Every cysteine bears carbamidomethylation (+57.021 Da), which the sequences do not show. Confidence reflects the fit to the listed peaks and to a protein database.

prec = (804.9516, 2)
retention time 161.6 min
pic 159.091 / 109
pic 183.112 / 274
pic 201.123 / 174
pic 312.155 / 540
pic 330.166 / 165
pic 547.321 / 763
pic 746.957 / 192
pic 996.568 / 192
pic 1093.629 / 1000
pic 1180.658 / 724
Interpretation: ISEVSPPEIIQQLR
Match confidence: 90%
Modifications: none | Precursor error: +0.2 ppm | Explained intensity: 93% | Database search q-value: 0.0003
Assignments: 183.112 b2-18; 201.123 b2; 312.155 b3-18; 330.166 b3; 547.321 y9(2+); 996.568 y8; 1093.629 y9; 1180.658 y10

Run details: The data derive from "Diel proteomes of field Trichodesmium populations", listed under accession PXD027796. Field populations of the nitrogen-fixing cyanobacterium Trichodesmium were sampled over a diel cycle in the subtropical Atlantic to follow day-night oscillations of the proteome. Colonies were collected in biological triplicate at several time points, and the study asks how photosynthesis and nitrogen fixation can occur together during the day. Proteolytic enzyme: trypsin. Which instrument? Q Exactive HF.